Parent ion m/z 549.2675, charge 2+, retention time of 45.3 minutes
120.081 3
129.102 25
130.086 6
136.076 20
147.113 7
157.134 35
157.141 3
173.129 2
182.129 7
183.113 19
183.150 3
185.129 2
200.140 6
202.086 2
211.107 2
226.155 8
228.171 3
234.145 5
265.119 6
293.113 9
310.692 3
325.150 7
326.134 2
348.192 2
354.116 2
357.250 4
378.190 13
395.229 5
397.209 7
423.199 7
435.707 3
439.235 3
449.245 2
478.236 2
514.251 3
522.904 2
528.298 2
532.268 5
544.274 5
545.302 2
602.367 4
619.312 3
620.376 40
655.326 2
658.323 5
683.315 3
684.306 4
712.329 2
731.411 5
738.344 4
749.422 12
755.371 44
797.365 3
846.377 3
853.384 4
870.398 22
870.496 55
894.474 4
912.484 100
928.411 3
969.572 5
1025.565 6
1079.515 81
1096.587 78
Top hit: QVDPNFYSK 0.99
Modified residues: none | Chemical formula: C50H72N12O16 | Calculated mass: 1096.5189 Da | Precursor mass error: +1.4 ppm | Intensity explained: 27% | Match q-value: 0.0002 | Protein: Regulator of microtubule dynamics protein 1 (RMDN1, Q96DB5) | Position in protein: 253-261 | Order not shown by the fragments: Q1-V2
Assignments: y6 (755.371) | y1-H2O (129.102) | y7 (870.398) | immonium Y (136.076) | y6++ (378.190) | y1 (147.113) | b3-H2O (325.150) | y3 (397.209) | a2 (200.140) | y1-NH3 (130.086) | y2 (234.145) | y4 (544.274) | y5 (658.323) | b6-NH3 (684.306) | y7-NH3 (853.384) | y6-NH3 (738.344) | b7-H2O (846.377) | b6-H2O (683.315) | immonium F (120.081) | y7++ (435.707) | b3-NH3 (326.134) | b2-NH3 (211.107)
Further peaks fit a co-eluting peptide: AIYEPKTFK (2+, m/z 548.81): b2 (185.129) | b3 (348.192) | y3 (395.229) | y5 (620.376) | y6 (749.422) | y7 (912.484) | y8 (1025.565)

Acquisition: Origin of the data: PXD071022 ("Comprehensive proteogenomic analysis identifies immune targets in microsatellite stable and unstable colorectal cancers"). Species: Homo sapiens. Recorded for this sample: material: primary tumor tissue (colon); clinical group: colorectal adenocarcinoma; extract: HLA class I peptides (W6/32 immunoprecipitation). Protease treatment was omitted before the peptides were measured. Spectra were acquired on Orbitrap Ascend.